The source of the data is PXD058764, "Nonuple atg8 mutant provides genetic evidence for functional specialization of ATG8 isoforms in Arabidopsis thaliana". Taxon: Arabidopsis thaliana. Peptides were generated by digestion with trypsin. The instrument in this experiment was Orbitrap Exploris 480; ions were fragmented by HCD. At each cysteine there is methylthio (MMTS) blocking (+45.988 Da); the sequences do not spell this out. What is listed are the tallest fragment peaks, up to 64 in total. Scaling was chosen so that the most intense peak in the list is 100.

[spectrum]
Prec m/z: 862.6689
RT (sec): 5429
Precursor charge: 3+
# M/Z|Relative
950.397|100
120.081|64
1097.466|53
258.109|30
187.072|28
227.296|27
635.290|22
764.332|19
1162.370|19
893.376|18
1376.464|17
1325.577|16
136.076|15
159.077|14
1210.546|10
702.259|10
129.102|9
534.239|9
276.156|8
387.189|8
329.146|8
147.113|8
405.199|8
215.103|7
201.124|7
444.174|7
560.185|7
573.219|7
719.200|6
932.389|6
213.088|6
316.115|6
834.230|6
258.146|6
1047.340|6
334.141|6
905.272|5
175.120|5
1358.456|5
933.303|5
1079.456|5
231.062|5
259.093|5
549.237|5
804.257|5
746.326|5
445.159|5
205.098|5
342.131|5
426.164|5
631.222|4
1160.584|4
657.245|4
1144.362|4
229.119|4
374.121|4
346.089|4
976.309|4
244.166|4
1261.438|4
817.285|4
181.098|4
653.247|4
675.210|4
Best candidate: DAAADEEDDDDVDLFGEETEEEK (99%)
Modifications: none
Monoisotopic mass: 2584.9937 Da
Mass error: -3.4 ppm
Share of listed intensity explained: 83%
Bonds covered: 20 of 22
Stretches of unproven order: D1-A2
Identified fragments:
| m/z | ion |
|---|---|
| 147.113 | y1 |
| 276.156 | y2 |
| 405.199 | y3 |
| 534.239 | y4 |
| 635.290 | y5 |
| 764.332 | y6 |
| 893.376 | y7 |
| 950.397 | y8 |
| 1097.466 | y9 |
| 549.237 | y9^2 |
| 1210.546 | y10 |
| 1325.577 | y11 |
| 187.072 | b2 |
| 258.109 | b3 |
| 329.146 | b4 |
| 444.174 | b5 |
| 573.219 | b6 |
| 702.259 | b7 |
| 817.285 | b8 |
| 1047.340 | b10 |
| 1162.370 | b11 |
| 1261.438 | b12 |
| 1376.464 | b13 |
| 129.102 | y1-H2O |
| 258.146 | y2-H2O |
| 387.189 | y3-H2O |
| 746.326 | y6-H2O |
| 932.389 | y8-H2O |
| 1079.456 | y9-H2O |
| 426.164 | b5-H2O |
| 1144.362 | b11-H2O |
| 1358.456 | b13-H2O |
| 159.077 | a2 |
| 201.124 | int. DL-CO |
| 205.098 | int. FG |
| 215.103 | int. DV |
| 229.119 | int. DL |
| 231.062 | int. DD |
| 259.093 | int. EE |
| 316.115 | int. ADE |
| 334.141 | int. FGE |
| 346.089 | int. DDD |
| 374.121 | int. DEE |
| 445.159 | int. ADEE |
| 120.081 | imm F |